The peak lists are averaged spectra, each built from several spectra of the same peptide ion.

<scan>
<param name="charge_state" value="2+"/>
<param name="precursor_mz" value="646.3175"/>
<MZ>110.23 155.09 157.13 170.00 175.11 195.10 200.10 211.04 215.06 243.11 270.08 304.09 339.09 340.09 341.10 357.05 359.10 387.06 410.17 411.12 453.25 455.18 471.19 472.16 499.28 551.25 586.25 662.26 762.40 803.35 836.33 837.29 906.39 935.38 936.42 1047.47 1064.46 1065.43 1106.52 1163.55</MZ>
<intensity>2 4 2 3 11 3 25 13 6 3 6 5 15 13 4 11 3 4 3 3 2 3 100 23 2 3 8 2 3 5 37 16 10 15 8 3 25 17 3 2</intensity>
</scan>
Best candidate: QVEVSYDPQAR
Confidence in the match: high, 99%
PTMs: none; Formula: C55H86N16O20; Share of listed intensity explained: 79%; Cleavages seen: 7 of 10; Residues whose order the peaks leave open: S5-Y6, P8-A10
Peaks accounted for:
m/z 175.11: y1
m/z 471.19: y4
m/z 586.25: y5
m/z 836.33: y7
m/z 935.38: y8
m/z 1064.46: y9
m/z 1163.55: y10
m/z 357.05: b3
m/z 157.13: y1-H2O
m/z 453.25: y4-H2O
m/z 1047.47: y9-NH3
m/z 211.04: b2-NH3
m/z 339.09: b3-H2O
m/z 803.35: b7-H2O
m/z 200.10: a2
m/z 472.16: y4+i
m/z 837.29: y7+i
m/z 936.42: y8+i
m/z 1065.43: y9+i

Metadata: Species: Zea mays. Fragmented by HCD. Fragment masses are of low resolution, good to about 0.5 m/z.